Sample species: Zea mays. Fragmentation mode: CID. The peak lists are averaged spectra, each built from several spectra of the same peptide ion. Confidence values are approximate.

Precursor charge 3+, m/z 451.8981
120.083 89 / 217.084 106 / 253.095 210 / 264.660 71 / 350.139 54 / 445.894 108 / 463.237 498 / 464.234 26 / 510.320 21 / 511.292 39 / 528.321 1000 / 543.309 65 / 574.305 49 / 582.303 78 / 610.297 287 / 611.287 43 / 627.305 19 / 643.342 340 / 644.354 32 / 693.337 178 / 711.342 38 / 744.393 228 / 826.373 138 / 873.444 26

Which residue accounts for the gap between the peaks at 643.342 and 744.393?
Observed difference: 101.051. Matching residue: threonine (T). Residue mass: 101.048.

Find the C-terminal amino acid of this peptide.
K, lysine.

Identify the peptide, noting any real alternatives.
DHPIFTDPNGIK
Conf.: 0.99
Lower-ranked matches: none found

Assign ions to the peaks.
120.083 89 [Imm-F] / 217.084 106 [internal TD] / 253.095 210 [b2] / 264.660 71 [y5^2] / 350.139 54 [b3] / 445.894 108 [prec-H2O^3] / 463.237 498 [b4] / 464.234 26 [b4 isotope] / 510.320 21 [?] / 511.292 39 [y5-NH3] / 528.321 1000 [y5] / 543.309 65 [?] / 574.305 49 [?] / 582.303 78 [a5] / 610.297 287 [b5] / 611.287 43 [?] / 627.305 19 [?] / 643.342 340 [y6] / 644.354 32 [y6 isotope] / 693.337 178 [b6-H2O] / 711.342 38 [b6] / 744.393 228 [y7] / 826.373 138 [b7] / 873.444 26 [y8-H2O]

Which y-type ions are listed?
y5, y6 and y7.

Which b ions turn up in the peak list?
b2, b3, b4, b5, b6 and b7.

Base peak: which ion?
m/z 528.321 represents y5, namely the last 5 residues (PNGIK), charge 1+.